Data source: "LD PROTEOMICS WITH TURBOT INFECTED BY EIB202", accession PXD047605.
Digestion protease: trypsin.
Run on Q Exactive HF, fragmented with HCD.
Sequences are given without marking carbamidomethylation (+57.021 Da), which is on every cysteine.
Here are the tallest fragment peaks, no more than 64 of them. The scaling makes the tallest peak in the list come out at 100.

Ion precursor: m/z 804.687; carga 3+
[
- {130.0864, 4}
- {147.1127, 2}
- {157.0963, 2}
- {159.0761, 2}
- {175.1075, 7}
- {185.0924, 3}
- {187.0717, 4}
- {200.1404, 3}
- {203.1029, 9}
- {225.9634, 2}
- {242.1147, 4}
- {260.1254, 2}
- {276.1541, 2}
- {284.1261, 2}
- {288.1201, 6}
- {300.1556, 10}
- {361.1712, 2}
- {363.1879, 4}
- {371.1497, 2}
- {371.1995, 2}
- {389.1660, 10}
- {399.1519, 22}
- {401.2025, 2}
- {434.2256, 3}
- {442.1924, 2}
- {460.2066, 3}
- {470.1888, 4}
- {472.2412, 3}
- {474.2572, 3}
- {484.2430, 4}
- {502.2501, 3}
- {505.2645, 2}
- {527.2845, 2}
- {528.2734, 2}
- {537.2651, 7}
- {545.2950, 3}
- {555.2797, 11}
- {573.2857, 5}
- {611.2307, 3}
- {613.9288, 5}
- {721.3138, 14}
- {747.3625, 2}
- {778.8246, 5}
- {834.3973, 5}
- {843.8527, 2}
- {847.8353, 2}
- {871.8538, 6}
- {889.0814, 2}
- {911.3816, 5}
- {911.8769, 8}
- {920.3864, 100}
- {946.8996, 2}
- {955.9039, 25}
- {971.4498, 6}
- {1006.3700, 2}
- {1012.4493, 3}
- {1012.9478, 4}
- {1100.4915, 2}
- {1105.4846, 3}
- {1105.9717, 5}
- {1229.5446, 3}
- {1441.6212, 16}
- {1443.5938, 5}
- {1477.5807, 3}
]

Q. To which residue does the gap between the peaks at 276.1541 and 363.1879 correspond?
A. Gap: 87.0338 | Match: serine (S) | Residue mass: 87.0320

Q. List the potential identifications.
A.
- TTGELAPGEDPDEEHSNQAASEK [99%]

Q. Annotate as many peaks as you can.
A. 130.0864 is y1-NH3 | 147.1127 is y1 | 159.0761 is int(TG) | 175.1075 is a2 | 185.0924 is b2-H2O | 187.0717 is int(GE) | 203.1029 is b2 | 242.1147 is b3-H2O | 260.1254 is b3 | 276.1541 is y2 | 284.1261 is int(PGE) | 288.1201 is int(TGE) | 300.1556 is int(GEL) | 361.1712 is a4 | 363.1879 is y3 | 371.1497 is b4-H2O | 389.1660 is b4 | 399.1519 is int(PGED) | 401.2025 is int(TGEL) | 434.2256 is y4 | 474.2572 is a5 | 484.2430 is b5-H2O | 502.2501 is b5 | 505.2645 is y5 | 545.2950 is a6 | 555.2797 is b6-H2O | 573.2857 is b6 | 611.2307 is int(PGEDPD) | 721.3138 is y13 2+ | 747.3625 is y7 | 778.8246 is y14 2+ | 834.3973 is y8 | 871.8538 is y16 2+ | 911.3816 is y17-H2O 2+ | 911.8769 is y17-NH3 2+ | 920.3864 is y17 2+ | 946.8996 is y18-H2O 2+ | 955.9039 is y18 2+ | 971.4498 is b10 | 1012.4493 is y19 2+ | 1012.9478 is y19 2+ iso1 | 1100.4915 is y10 | 1105.4846 is y21 2+ | 1229.5446 is y11 | 1441.6212 is b14

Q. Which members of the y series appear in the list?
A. y1, y2, y3, y4, y5, y7, y8, y10, y11, y13, y14, y16, y17, y18, y19 and y21.

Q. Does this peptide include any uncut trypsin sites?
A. No site was missed.

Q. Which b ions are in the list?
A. b2, b3, b4, b5, b6, b10 and b14.

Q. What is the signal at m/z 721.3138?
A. mz=721.3138; ion=y13 2+; description=the last 13 residues (PDEEHSNQAASEK), charge 2+